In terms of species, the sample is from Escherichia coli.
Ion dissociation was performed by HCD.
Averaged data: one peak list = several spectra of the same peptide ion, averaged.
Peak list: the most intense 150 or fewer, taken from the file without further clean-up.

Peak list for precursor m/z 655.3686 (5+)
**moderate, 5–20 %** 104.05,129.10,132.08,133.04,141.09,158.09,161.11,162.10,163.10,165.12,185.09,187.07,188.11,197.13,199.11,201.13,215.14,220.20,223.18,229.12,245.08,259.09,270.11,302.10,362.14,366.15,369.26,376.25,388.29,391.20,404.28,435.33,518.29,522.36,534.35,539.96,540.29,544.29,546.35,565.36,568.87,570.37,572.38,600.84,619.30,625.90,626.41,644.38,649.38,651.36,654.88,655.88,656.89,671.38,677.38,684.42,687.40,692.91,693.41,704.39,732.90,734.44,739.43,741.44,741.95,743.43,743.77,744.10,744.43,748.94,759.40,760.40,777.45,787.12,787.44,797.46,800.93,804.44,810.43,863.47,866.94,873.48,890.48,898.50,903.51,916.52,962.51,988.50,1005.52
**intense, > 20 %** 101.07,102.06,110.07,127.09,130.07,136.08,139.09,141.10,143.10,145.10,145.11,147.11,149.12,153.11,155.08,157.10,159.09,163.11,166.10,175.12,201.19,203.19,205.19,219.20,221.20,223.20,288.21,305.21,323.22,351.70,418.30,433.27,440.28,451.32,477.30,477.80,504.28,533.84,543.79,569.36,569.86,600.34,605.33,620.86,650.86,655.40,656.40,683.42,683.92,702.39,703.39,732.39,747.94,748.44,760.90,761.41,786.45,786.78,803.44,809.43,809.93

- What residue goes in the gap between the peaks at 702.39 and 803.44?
  Observed difference: 101.05. Matching residue: threonine (T). Residue mass: 101.05.

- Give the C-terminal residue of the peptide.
  Arginine (R).

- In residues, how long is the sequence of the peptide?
  It contains 20 residues.

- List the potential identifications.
  [iTRAQ8plex]-K[iTRAQ8plex]TDLALDEWDK[iTRAQ8plex]EITPSTELR
Probability: 99%

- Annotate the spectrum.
  y6+ (702.39), b3++ (477.30), Imm-W (159.09), b5++ (569.36), y1+ (175.12), b7++ (683.42), intact tag (305.21), b8++ (747.94), Imm-E (102.06), b4++ (533.84), y6+ isotope (703.39), b7++ isotope (683.92), y7+ (803.44), b5++ isotope (569.86), b8++ isotope (748.44), b3++ isotope (477.80), y2+ (288.21), y6++ (351.70), y5+ (605.33), b12+++ isotope (786.78), b12+++ (786.45), b12+++ 2nd isotope (787.12), y7+ isotope (804.44), b6++ (625.90), b10++ (898.50), b7++ 2nd isotope (684.42), b8++ 2nd isotope (748.94), internal DK[iTRAQ8plex]E (677.38), b1++ (369.26), b11+++ (743.43), y10++ (739.43), y8+ (916.52), b12+++ 3rd isotope (787.44), y4+ (518.29), b11+++ isotope (743.77), b11+++ 3rd isotope (744.43), y1-NH3+ (158.09), b6++ isotope (626.41), b11+++ 2nd isotope (744.10), y6+ 2nd isotope (704.39), b5++ 2nd isotope (570.37), internal EWDK[iTRAQ8plex] (863.47)